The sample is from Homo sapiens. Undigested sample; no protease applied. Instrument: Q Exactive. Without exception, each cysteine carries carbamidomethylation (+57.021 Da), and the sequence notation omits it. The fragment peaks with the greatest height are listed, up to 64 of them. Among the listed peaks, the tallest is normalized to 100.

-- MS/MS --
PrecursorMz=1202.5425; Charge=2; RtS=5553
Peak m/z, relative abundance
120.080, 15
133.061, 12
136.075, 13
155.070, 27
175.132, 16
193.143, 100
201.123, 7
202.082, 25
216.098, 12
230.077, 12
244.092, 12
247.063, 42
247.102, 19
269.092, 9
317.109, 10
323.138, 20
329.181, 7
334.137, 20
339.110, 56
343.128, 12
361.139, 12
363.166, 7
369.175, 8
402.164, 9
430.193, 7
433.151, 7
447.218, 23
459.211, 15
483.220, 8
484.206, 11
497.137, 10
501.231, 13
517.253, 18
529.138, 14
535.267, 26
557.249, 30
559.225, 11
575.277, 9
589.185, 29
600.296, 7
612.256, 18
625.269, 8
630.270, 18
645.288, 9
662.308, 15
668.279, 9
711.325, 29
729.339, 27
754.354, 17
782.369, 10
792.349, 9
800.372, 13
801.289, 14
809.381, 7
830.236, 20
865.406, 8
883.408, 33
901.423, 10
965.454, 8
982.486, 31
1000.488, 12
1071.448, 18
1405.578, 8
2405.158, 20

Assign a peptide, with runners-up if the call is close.
EVSADQVATVMWDYFSQLSNN, probability 99%

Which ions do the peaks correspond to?
b9-18 = 883.408, b10-18 = 982.486, b7-18 = 711.325, b7 = 729.339, y4 = 447.218, y3 = 334.137, y2 = 247.102, b6 = 630.270, b6-18 = 612.256, F immonium = 120.080, y6 = 662.308, b8 = 800.372, Y immonium = 136.075, b10 = 1000.488, y2-17 = 230.077, y1 = 133.061, b5-18 = 484.206, y3-17 = 317.109, b9 = 901.423, b8-18 = 782.369, y7-17 = 792.349, y6-17 = 645.288, int. SADQ = 402.164, y5 = 575.277, b4-18 = 369.175, int. MWD = 433.151, int. SQL = 329.181, y7 = 809.381, int. FSQ = 363.166, a2 = 201.123, y4-17 = 430.193

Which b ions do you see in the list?
b6, b7, b8, b9 and b10.

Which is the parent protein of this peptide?
Apolipoprotein A-IV (APOA4, P06727), residues 21 to 41.

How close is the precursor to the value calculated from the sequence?
Calculation gives m/z 1202.5417, hence an error of +0.6 ppm.

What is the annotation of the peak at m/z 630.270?
mz=630.270; ion=b6; description=the first 6 residues (EVSADQ), charge 1+